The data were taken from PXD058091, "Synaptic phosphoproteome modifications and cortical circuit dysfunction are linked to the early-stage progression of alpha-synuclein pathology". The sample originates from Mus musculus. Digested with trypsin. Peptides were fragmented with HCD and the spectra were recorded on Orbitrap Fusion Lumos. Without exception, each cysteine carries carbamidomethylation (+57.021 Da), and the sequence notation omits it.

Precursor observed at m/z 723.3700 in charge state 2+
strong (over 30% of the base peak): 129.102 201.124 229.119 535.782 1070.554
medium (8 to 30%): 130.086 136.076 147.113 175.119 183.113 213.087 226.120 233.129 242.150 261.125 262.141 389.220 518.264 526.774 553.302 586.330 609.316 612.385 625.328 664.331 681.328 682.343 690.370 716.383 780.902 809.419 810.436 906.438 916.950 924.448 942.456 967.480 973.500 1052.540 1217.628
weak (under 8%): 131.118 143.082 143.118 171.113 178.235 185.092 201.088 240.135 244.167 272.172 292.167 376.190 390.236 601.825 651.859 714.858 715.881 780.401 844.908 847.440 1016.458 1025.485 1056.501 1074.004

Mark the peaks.
147.113 [y1 +K], 262.141 [y2 +D], 390.236 [y3 +K], 553.302 [y4 +Y], 682.343 [y5 +E], 810.436 [y6 +K], 973.500 [y7 +Y], 1070.554 [y8 +P], 535.782 [y8++], 1217.628 [y9 +F], 609.316 [y9++], 229.119 [b2 +DL], 376.190 [b3 +F], 1056.501 [b8], 129.102 [y1-H2O], 130.086 [y1-NH3], 664.331 [y5-H2O], 1052.540 [y8-H2O], 526.774 [y8-H2O++], 201.124 [a2], 714.858 [precursor-NH3++], 233.129 [int(PY-CO)], 261.125 [int(PY)], 292.167 [int(YK)], 389.220 [int(PYK)], 518.264 [int(PYKE)], 681.328 [int(PYKEY)], 809.419 [int(PYKEYK)], 136.076 [Y immonium]

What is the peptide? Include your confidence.
DLFPYKEYKDK
Chance of being right: 99%